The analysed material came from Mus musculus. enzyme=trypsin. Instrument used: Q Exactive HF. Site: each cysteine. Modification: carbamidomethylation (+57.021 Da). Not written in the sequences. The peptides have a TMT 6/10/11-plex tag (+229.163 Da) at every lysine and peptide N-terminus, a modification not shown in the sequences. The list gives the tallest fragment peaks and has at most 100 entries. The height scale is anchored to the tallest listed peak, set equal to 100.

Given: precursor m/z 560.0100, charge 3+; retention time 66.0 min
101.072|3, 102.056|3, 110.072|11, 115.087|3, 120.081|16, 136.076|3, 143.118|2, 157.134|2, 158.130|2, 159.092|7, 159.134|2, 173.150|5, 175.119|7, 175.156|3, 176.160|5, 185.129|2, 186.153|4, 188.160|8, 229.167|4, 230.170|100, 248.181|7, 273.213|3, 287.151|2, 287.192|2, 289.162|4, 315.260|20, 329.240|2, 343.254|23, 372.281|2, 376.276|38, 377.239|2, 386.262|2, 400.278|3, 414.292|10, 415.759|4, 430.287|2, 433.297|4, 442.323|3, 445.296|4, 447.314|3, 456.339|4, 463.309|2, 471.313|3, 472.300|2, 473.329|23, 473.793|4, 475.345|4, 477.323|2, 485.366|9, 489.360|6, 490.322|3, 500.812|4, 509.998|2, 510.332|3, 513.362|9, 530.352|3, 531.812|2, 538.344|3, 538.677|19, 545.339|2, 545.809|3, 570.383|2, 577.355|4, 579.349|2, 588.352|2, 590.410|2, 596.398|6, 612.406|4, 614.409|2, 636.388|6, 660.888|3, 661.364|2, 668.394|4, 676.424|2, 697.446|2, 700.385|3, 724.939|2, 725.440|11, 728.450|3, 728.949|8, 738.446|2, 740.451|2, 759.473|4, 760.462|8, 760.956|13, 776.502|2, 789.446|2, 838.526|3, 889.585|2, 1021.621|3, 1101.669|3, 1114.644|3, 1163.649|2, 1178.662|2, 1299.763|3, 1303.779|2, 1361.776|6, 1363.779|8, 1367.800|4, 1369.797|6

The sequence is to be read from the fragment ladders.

The precursor m/z of 560.0100 at charge 3+ translates to a neutral mass of 1677.008 Da.

The y series is read from the C-terminus and starts from water plus a proton (19.018):
y1 376.276: +357.258 = K(+229.16)
y2 473.329: +97.053 = P
y4 776.502: +303.173 = tentatively F + R, order unknown
y5 889.585: +113.083 = L/I
Between the last y ion and the whole peptide (MH+): 788.43 = an unread stretch

b-ion ladder, read starting at the N-terminus, from a single proton (1.007):
b1 343.254: +342.247 = L/I with the terminal +229.16
b2 414.292: +71.038 = A
b3 513.362: +99.070 = V
b5 789.446: +276.084 = tentatively E + M(+15.99), order unknown

So far the sequence reads LAV[gap 276.084]L[gap 303.173]PK, with masses in place of the unread parts. I and L are not distinguished.

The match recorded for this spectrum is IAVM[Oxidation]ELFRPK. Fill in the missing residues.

276.084: M[Oxidation]E, 276.078 by calculation
303.173: FR, 303.170 by calculation
Total: 1677.005 Da calculated, 1677.008 Da from the precursor.

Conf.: confident
Annotation: 102.056 imm. E; 120.081 imm. F; 230.170 cleaved tag; 315.260 a1; 343.254 b1; 376.276 y1; 414.292 b2; 445.296 y5++; 473.329 y2; 485.366 a3; 500.812 y6-H2O++; 513.362 b3; 538.677 p-CH4SO+++; 596.398 b4-CH4SO; 612.406 y3-NH3; 636.388 y9-CH4SO++; 668.394 y9++; 725.440 b5-CH4SO; 759.473 y4-NH3; 776.502 y4; 789.446 b5; 838.526 b6-CH4SO; 889.585 y5; 1101.669 y7-CH4SO